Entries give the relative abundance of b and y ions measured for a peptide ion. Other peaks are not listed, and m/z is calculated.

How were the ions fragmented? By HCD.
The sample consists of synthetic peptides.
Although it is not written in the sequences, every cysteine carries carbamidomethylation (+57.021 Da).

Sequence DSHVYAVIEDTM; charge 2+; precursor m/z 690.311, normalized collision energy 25
BEGIN PEAKS
  150.058:310 <y1+>
  251.106:460 <y2+>
  340.125:90 <b3+>
  366.133:90 <y3+>
  386.685:30 <b7++>
  439.194:210 <b4+>
  443.227:100 <b8++>
  495.176:100 <y4+>
  507.748:130 <b9++>
  565.262:120 <b10++>
  602.257:140 <b5+>
  608.260:110 <y5+>
  615.786:380 <b11++>
  673.294:370 <b6+>
  707.328:10 <y6+>
  772.362:999 <b7+>
  885.446:569 <b8+>
  1014.489:290 <b9+>
  1129.516:390 <b10+>
  1230.564:90 <b11+>
END PEAKS

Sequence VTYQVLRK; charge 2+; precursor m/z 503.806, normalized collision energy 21
BEGIN PEAKS
  147.113:120 <y1+>
  201.123:330 <b2+>
  303.214:90 <y2+>
  322.216:20 <y5++>
  364.187:10 <b3+>
  403.748:999 <y6++>
  416.298:170 <y3+>
  430.753:130 <b7++>
  454.272:659 <y7++>
  492.245:90 <b4+>
  515.366:210 <y4+>
  591.314:60 <b5+>
  643.425:250 <y5+>
  704.398:20 <b6+>
  806.488:400 <y6+>
  860.499:90 <b7+>
  907.536:70 <y7+>
END PEAKS

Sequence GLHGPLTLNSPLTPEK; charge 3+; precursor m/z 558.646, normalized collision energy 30
BEGIN PEAKS
  147.113:160 <y1+>
  308.172:130 <b3+>
  338.692:50 <b7++>
  342.700:519 <y6++>
  365.193:110 <b4+>
  373.208:839 <y3+>
  386.216:150 <y7++>
  395.235:30 <b8++>
  452.256:30 <b9++>
  474.256:310 <y4+>
  495.772:130 <b10++>
  575.330:210 <b6+>
  587.340:170 <y5+>
  676.378:400 <b7+>
  684.393:999 <y6+>
  771.425:529 <y7+>
  789.462:210 <b8+>
  885.468:500 <y8+>
  903.505:160 <b9+>
  990.537:110 <b10+>
  998.552:30 <y9+>
END PEAKS

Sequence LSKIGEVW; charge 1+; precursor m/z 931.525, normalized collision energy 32
BEGIN PEAKS
  201.123:150 <b2+>
  205.097:190 <y1+>
  304.166:190 <y2+>
  329.218:559 <b3+>
  442.302:999 <b4+>
  499.324:500 <b5+>
  603.314:120 <y5+>
  628.366:539 <b6+>
  727.435:579 <b7+>
  731.409:290 <y6+>
  818.441:100 <y7+>
END PEAKS

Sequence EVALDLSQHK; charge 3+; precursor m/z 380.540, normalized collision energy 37
BEGIN PEAKS
  147.113:699 <y1+>
  229.118:539 <b2+>
  284.172:999 <y2+>
  300.155:380 <b3+>
  306.677:80 <y5++>
  364.190:100 <y6++>
  412.230:80 <y3+>
  420.732:40 <y7++>
  499.262:749 <y4+>
  612.346:410 <y5+>
  727.373:649 <y6+>
  728.383:230 <b7+>
  840.457:40 <y7+>
END PEAKS

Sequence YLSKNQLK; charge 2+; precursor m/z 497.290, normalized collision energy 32
BEGIN PEAKS
  147.113:110 <y1+>
  260.197:40 <y2+>
  277.155:150 <b2+>
  359.216:120 <y6++>
  388.255:30 <y3+>
  415.758:190 <y7++>
  502.298:150 <y4+>
  630.393:90 <y5+>
  717.425:999 <y6+>
  734.383:50 <b6+>
  830.509:160 <y7+>
END PEAKS

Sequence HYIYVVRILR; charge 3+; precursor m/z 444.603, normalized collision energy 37
BEGIN PEAKS
  175.119:628 <y1+>
  288.203:86 <y2+>
  301.130:400 <b2+>
  328.732:29 <y5++>
  378.266:86 <y6++>
  401.287:171 <y3+>
  414.214:114 <b3+>
  459.798:285 <y7++>
  466.261:29 <b7++>
  516.340:742 <y8++>
  577.277:86 <b4+>
  597.872:999 <y9++>
  656.457:29 <y5+>
  755.525:29 <y6+>
  918.588:57 <y7+>
END PEAKS

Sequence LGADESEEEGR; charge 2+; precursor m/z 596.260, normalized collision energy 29
BEGIN PEAKS
  171.113:599 <b2+>
  175.119:30 <y1+>
  232.140:200 <y2+>
  242.150:210 <b3+>
  357.177:230 <b4+>
  361.183:170 <y3+>
  418.175:20 <y7++>
  475.689:40 <y8++>
  486.219:70 <b5+>
  490.226:260 <y4+>
  511.207:70 <y9++>
  539.718:60 <y10++>
  573.251:30 <b6+>
  619.268:330 <y5+>
  706.300:999 <y6+>
  835.343:549 <y7+>
  950.370:709 <y8+>
  960.379:20 <b9+>
  1021.407:400 <y9+>
  1078.428:949 <y10+>
END PEAKS

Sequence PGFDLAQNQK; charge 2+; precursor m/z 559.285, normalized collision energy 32
BEGIN PEAKS
  147.113:303 <y1+>
  155.081:848 <b2+>
  275.171:91 <y2+>
  302.150:333 <b3+>
  389.214:363 <y3+>
  417.177:878 <b4+>
  517.273:272 <y4+>
  530.261:272 <b5+>
  588.310:818 <y5+>
  601.298:151 <b6+>
  701.394:545 <y6+>
  729.357:242 <b7+>
  816.421:605 <y7+>
  843.400:61 <b8+>
  963.489:454 <y8+>
  971.458:61 <b9+>
  1020.511:999 <y9+>
END PEAKS

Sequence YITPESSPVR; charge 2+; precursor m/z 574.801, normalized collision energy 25
BEGIN PEAKS
  175.119:20 <y1+>
  277.155:589 <b2+>
  371.240:20 <y3+>
  378.202:390 <b3+>
  386.203:490 <y7++>
  436.727:809 <y8++>
  458.272:30 <y4+>
  545.304:70 <y5+>
  674.347:50 <y6+>
  771.400:999 <y7+>
  872.447:679 <y8+>
  985.531:20 <y9+>
END PEAKS

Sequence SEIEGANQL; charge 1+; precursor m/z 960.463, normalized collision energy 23
BEGIN PEAKS
  217.082:30 <b2+>
  260.160:90 <y2+>
  330.166:40 <b3+>
  374.203:430 <y3+>
  445.241:90 <y4+>
  459.209:100 <b4+>
  502.262:460 <y5+>
  516.230:50 <b5+>
  587.267:470 <b6+>
  631.305:440 <y6+>
  701.310:470 <b7+>
  744.389:310 <y7+>
  829.369:999 <b8+>
END PEAKS

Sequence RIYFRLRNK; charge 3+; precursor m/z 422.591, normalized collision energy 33
BEGIN PEAKS
  147.113:137 <y1+>
  261.156:39 <y2+>
  270.192:235 <b2+>
  368.716:196 <b5++>
  417.257:999 <y3+>
  425.258:78 <b6++>
  433.256:392 <b3+>
  498.791:137 <y7++>
  503.309:157 <b7++>
  530.341:157 <y4+>
  555.333:176 <y8++>
  560.330:118 <b8++>
  580.324:137 <b4+>
END PEAKS

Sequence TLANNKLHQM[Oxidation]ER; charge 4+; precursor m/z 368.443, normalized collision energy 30
BEGIN PEAKS
  175.119:459 <y1+>
  215.139:287 <b2+>
  290.131:57 <y4++>
  304.162:264 <y2+>
  357.850:92 <y8+++>
  358.661:666 <y5++>
  395.865:218 <y9+++>
  415.203:333 <y6++>
  419.544:402 <y10+++>
  451.197:253 <y3+>
  457.238:103 <y11+++>
  479.250:459 <y7++>
  536.272:804 <y8++>
  579.255:792 <y4+>
  593.293:884 <y9++>
  628.812:689 <y10++>
  716.314:999 <y5+>
  829.398:471 <y6+>
  957.493:23 <y7+>
END PEAKS